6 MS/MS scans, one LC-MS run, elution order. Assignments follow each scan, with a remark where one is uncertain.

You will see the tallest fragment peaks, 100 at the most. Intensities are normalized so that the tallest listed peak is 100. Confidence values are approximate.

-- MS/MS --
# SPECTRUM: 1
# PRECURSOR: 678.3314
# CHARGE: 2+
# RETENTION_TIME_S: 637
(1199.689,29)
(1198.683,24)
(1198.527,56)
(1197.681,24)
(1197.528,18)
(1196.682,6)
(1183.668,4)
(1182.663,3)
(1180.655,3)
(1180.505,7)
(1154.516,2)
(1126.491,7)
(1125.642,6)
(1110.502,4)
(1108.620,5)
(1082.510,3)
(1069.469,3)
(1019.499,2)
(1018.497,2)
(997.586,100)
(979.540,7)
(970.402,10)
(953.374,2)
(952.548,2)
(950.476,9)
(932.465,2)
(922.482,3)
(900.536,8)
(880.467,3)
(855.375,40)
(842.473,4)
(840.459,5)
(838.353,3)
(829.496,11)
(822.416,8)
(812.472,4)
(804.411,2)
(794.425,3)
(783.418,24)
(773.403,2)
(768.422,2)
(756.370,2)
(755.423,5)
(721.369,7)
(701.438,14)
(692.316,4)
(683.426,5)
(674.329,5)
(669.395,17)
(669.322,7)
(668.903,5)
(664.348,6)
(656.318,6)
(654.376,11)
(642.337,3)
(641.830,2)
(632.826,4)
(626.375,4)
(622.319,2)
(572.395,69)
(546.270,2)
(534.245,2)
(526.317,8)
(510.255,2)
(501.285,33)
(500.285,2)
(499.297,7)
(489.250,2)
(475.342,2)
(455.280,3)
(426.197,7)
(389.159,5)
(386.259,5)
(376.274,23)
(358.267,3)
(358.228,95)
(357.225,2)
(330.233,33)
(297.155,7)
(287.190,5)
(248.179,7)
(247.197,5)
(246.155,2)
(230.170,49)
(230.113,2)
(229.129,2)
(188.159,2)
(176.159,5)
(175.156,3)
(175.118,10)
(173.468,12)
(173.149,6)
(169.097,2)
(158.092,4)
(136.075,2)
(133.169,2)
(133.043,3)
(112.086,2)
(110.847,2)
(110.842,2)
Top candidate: unassigned
Some peaks fit a peptide that may have been co-isolated: [TMT6plex]-QPAQEPVK[TMT6plex] (2+), giving y1 376.274; b2 455.280; y2 475.342; b3 526.317; y3 572.395; b4 654.376; y4 701.438; b5 783.418; y5 829.496; b6 880.467; y6 900.536; b7 979.540; y7 997.586

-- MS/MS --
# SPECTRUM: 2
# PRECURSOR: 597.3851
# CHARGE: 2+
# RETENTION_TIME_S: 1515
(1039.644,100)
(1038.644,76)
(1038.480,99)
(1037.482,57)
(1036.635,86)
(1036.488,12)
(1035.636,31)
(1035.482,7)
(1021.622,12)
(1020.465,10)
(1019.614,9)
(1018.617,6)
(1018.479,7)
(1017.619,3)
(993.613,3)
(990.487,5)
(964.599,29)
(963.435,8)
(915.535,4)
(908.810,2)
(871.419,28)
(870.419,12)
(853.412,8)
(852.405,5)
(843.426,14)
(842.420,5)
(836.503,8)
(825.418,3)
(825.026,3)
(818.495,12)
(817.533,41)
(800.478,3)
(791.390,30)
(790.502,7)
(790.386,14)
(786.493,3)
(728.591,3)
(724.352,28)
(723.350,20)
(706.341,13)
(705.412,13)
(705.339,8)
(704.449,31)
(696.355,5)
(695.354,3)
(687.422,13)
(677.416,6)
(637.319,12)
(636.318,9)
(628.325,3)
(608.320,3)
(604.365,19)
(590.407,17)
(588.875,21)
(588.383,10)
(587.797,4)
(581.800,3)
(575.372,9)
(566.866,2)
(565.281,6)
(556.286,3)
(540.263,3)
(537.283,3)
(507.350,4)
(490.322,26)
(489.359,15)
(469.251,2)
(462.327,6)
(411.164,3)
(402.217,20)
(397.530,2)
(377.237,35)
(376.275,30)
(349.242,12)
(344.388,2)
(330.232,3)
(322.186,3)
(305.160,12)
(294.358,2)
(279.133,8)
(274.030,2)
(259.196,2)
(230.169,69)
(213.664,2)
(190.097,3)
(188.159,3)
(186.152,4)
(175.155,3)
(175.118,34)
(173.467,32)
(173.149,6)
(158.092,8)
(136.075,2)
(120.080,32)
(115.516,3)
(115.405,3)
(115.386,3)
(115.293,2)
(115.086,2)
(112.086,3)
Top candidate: no peptide assigned
Some peaks fit a peptide that may have been co-isolated: [TMT6plex]-GDYASFFR (2+), giving y1 175.118; y2 322.186; b2 402.217; y4 556.286; b3 565.281; b4 636.318; b5 723.350; y6 790.386; b6 870.419

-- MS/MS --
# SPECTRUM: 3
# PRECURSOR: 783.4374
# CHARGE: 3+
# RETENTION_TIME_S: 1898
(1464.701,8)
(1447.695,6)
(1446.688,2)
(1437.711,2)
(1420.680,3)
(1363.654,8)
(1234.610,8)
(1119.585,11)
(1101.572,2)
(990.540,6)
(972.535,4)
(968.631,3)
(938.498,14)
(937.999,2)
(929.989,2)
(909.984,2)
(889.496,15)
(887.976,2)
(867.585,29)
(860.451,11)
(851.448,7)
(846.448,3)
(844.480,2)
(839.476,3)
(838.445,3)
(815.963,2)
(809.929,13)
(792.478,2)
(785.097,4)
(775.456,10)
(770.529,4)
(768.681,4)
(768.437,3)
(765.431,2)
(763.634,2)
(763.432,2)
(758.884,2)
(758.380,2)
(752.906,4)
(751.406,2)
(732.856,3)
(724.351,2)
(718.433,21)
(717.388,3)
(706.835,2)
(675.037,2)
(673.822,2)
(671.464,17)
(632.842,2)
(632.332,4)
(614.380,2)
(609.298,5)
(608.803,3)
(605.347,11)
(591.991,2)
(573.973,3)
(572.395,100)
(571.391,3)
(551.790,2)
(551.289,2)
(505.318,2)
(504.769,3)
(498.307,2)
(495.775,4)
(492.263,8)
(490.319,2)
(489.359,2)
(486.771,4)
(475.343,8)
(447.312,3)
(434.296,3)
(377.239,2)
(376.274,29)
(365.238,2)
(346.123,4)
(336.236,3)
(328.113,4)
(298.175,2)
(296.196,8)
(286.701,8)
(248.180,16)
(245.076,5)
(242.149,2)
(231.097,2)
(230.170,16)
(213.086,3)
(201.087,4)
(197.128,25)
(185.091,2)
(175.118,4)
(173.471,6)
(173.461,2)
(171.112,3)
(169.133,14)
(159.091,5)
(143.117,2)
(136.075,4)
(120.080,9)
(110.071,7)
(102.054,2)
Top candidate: no peptide assigned

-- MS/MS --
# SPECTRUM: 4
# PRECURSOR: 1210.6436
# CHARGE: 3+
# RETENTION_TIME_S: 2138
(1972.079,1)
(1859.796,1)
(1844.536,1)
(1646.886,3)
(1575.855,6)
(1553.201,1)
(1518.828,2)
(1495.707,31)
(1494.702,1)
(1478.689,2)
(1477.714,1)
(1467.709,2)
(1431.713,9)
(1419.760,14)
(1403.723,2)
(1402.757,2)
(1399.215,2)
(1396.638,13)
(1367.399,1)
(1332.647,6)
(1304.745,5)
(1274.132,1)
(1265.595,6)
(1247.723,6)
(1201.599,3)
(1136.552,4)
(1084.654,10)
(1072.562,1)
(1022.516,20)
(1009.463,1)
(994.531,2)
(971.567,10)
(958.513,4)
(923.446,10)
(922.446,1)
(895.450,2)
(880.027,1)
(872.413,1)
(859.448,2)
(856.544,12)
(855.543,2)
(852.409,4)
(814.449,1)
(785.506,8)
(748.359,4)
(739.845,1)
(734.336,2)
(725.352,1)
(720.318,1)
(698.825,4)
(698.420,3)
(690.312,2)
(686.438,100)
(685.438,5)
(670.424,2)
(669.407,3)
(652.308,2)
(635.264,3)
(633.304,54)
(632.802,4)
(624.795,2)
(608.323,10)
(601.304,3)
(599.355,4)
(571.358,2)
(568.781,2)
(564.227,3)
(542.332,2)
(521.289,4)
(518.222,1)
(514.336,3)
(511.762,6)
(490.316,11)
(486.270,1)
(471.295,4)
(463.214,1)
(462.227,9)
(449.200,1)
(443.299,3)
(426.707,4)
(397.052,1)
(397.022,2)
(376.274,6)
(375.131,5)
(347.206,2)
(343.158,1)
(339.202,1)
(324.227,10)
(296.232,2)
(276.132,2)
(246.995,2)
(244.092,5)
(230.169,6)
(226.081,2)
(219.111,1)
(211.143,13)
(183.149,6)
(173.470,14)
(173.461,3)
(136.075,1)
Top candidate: unknown

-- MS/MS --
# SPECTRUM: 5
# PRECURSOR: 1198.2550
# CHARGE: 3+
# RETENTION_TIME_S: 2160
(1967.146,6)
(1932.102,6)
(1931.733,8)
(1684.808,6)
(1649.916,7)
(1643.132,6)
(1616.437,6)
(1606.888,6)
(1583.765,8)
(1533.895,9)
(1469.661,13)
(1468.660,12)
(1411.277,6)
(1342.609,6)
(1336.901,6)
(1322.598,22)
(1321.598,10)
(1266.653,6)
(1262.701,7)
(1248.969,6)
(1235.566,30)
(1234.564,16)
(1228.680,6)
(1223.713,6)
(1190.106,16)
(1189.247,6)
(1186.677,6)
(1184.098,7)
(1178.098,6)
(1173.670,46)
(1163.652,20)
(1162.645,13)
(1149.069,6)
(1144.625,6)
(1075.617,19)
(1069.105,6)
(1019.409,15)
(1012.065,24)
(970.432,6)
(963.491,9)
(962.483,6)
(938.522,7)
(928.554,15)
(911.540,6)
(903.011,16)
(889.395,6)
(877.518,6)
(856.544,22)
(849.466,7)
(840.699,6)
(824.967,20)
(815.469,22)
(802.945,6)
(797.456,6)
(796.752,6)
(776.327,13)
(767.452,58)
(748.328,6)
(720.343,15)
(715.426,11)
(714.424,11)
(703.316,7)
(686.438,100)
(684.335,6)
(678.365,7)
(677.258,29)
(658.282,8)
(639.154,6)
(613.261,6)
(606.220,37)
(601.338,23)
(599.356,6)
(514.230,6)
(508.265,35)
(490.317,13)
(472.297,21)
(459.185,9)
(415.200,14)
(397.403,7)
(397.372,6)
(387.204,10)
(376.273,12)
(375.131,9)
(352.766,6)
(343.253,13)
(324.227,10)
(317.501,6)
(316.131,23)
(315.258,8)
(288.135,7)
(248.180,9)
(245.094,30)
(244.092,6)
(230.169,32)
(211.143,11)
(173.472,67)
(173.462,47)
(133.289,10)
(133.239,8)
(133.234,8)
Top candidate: not identified

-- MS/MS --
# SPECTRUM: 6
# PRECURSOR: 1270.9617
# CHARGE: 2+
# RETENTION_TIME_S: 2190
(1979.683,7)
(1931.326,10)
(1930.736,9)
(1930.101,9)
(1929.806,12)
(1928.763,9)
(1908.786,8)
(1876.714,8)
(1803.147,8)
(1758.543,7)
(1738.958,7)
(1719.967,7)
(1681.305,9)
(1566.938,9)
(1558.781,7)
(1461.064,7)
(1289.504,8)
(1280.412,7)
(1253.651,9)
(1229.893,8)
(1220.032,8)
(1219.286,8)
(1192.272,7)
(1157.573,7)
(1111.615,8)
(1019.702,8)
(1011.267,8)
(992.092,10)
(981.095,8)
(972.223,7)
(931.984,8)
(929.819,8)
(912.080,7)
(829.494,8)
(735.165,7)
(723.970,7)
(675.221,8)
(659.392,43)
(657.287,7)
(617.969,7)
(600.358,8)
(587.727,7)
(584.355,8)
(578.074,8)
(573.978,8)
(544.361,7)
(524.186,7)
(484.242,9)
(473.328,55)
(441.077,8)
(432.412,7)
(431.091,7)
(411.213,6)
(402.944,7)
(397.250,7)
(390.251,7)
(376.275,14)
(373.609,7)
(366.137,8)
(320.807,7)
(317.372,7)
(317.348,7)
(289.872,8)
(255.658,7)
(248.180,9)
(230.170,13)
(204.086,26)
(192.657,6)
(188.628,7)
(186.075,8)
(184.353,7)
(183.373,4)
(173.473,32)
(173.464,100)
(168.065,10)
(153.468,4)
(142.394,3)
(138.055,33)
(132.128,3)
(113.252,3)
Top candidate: no reliable match

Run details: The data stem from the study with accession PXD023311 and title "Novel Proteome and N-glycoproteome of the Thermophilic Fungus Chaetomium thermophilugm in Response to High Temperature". The sample was taken from Thermochaetoides thermophila. Digestion enzyme: trypsin. These are HCD spectra acquired on Q Exactive Plus.